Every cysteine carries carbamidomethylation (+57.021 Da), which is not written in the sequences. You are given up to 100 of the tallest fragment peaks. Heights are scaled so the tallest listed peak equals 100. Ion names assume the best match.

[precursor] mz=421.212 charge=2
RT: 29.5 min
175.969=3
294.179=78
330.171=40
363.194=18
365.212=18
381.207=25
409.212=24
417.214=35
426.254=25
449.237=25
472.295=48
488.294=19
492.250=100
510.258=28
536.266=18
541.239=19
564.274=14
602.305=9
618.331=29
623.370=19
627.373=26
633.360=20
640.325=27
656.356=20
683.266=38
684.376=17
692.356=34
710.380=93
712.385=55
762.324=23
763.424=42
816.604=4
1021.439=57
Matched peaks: 294.179: y2 | 381.207: y3 | 510.258: y4 | 710.380: y6 | 492.250: y4-18 | 692.356: y6-18
Rank 1: MSLESFK
Match confidence: fairly confident
Could also be: none
Mods: none
Backbone bonds with an ion: 4 of 6
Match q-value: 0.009
Protein match: Uncharacterized protein (SAMN05444388_102559, A0A1M5JJ49)
Position in protein: 1-7
Taxon: Flavobacterium johnsoniae
Neutral mass: 840.409 Da
Residues whose order the peaks leave open: S2-L3, F6-K7

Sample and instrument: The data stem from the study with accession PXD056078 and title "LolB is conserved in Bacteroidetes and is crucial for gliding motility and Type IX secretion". The biological source of the sample is Flavobacterium johnsoniae. Digestion of the proteins employed trypsin. Spectrometer: timsTOF Pro.